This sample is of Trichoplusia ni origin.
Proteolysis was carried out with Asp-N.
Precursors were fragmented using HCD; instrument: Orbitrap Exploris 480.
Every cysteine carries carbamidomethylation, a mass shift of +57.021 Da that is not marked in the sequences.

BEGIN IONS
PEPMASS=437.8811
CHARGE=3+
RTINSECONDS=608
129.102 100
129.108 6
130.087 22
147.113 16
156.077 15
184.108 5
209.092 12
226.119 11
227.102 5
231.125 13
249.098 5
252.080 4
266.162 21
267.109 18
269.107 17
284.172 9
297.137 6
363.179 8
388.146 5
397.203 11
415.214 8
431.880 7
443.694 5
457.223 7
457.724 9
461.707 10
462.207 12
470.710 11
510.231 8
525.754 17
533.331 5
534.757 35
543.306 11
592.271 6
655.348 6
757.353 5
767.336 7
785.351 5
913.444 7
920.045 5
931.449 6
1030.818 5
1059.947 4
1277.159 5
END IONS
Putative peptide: DKHEMQKMHK [confident, 99%]
PTMs: none
Chemical formula: C54H90N18O16S2
Mass error: -0.7 ppm
Bonds covered: 7 of 9
Protein: Dynactin subunit 1 (LOC113492373, A0A7E5VBP3)
Protein positions: 385-394
Organism: Trichoplusia ni
Order not shown by the fragments: D1-K2, M5-Q6
Annotated peaks:
  129.102 y1-H2O
  534.757 y8(2+)
  130.087 y1-NH3
  266.162 y2-H2O
  525.754 y8-H2O(2+)
  147.113 y1
  226.119 b2-H2O
  397.203 y3-H2O
  543.306 y4
  284.172 y2
  415.214 y3
  363.179 b3-H2O
  510.231 b4
  457.223 y7-H2O(2+)
  913.444 y7-H2O
  431.880 prec-H2O(3+)
  931.449 y7
  227.102 b2-NH3